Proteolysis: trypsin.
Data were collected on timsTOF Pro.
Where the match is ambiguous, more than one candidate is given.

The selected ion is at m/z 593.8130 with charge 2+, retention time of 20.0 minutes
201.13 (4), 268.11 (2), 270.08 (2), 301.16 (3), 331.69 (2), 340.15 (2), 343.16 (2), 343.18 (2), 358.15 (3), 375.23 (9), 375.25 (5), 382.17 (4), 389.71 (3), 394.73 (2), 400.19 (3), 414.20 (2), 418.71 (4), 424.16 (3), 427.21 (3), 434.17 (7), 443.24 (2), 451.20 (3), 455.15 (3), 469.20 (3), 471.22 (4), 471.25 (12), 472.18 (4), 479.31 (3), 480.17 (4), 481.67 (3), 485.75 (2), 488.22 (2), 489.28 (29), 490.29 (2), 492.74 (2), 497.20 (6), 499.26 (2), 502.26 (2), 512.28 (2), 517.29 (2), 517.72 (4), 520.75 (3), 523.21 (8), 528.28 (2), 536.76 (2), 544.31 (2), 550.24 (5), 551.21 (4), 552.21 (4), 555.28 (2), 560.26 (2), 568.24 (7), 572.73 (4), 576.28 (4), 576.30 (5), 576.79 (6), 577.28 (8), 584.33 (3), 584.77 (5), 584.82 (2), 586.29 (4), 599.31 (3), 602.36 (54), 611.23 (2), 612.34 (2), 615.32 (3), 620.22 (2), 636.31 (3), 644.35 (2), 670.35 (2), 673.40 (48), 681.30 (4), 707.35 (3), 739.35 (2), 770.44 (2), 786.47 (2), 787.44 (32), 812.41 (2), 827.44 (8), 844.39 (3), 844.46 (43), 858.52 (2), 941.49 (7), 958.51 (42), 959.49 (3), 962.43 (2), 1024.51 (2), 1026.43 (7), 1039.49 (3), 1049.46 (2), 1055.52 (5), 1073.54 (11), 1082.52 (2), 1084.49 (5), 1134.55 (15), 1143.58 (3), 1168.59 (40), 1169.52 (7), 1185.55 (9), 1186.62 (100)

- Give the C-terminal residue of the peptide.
  It is arginine (R).

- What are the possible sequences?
  LDNGNALNTVR
Certainty: confident, 99%

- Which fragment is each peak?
  489.28 (y4), 602.36 (y5), 673.40 (y6), 787.44 (y7), 844.46 (y8), 958.51 (y9), 1073.54 (y10), 343.16 (b3), 827.44 (y8-NH3), 471.25 (y9-NH3++), 1055.52 (y10-H2O), 382.17 (b4-H2O), 497.20 (b5-NH3), 568.24 (b6-NH3), 1186.62 (precursor)

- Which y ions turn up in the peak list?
  y4, y5, y6, y7, y8, y9 and y10.

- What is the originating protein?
  Fatty acid-binding protein, intestinal (FABP2, Q56JX9), residues 97 to 107.

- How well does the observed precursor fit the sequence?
  The theoretical m/z is 593.8124, which gives an error of +1.1 ppm.